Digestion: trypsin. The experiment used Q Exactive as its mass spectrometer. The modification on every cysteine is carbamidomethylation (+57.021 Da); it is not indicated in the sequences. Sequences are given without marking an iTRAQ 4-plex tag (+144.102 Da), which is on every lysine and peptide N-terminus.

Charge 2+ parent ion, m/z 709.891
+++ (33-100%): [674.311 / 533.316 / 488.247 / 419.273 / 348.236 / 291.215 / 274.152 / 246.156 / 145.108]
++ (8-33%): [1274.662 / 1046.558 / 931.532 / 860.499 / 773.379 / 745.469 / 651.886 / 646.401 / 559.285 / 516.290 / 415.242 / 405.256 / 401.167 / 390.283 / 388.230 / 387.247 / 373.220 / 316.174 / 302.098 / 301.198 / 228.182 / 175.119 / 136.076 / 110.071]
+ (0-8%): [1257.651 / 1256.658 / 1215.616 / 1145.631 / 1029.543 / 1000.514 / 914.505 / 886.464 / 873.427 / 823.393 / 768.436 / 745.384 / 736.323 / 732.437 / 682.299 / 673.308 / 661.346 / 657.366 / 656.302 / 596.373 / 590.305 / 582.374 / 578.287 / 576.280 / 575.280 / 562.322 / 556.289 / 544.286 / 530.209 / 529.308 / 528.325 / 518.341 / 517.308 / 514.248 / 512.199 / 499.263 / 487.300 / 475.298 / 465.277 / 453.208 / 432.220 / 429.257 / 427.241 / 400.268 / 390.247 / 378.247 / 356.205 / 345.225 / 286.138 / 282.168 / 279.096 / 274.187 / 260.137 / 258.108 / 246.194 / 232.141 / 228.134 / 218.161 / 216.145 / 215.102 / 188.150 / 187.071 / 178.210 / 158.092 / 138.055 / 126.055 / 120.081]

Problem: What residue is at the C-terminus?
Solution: Lysine, written K.

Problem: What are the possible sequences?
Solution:
* EVDADVINAGK (99%)

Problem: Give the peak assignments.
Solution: 674.311 (b5), 291.215 (y1), 488.247 (b3), 274.152 (b1), 348.236 (y2), 533.316 (y4), 145.108 (cleaved tag), 419.273 (y3), 246.156 (a1), 646.401 (y5), 373.220 (b2), 773.379 (b6), 745.469 (y6), 559.285 (b4), 931.532 (y8), 401.167 (VDAD internal), 516.290 (y4-17), 302.098 (DAD internal), 1046.558 (y9), 860.499 (y7), 1145.631 (y10), 345.225 (a2), 745.384 (a6), 286.138 (VDA internal), 656.302 (b5-18), 886.464 (b7), 914.505 (y8-17), 215.102 (VD internal), 228.134 (IN internal), 187.071 (DA internal), 1000.514 (b8), 274.187 (y1-17)

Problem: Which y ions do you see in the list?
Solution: y1, y2, y3, y4, y5, y6, y7, y8, y9 and y10.